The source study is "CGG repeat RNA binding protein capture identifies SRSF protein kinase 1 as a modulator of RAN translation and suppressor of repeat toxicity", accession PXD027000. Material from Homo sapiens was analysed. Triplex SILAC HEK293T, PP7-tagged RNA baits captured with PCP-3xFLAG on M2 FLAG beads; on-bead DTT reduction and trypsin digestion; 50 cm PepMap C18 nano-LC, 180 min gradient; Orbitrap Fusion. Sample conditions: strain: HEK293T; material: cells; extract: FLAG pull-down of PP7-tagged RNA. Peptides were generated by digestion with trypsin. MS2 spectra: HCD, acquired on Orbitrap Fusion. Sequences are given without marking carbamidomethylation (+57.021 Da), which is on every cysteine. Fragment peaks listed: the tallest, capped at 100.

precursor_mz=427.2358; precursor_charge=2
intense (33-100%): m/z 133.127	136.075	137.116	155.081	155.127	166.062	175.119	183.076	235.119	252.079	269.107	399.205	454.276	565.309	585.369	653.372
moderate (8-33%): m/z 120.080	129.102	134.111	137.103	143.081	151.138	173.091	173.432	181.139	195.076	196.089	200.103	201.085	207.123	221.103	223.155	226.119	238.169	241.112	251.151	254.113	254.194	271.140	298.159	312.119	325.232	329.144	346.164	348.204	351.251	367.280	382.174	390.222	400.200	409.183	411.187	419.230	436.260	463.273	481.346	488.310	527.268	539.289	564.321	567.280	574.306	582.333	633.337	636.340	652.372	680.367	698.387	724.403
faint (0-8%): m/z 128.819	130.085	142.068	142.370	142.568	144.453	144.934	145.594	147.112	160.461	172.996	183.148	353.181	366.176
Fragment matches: 151.138 -> y1, 238.169 -> y2, 351.251 -> y3, 488.310 -> y4, 585.369 -> y5, 269.107 -> b2, 133.127 -> y1-H2O, 134.111 -> y1-NH3, 241.112 -> a2
Leading candidate: MHPHLSK[+4.0251]
How sure: 75%
Observed mass: 852.457 Da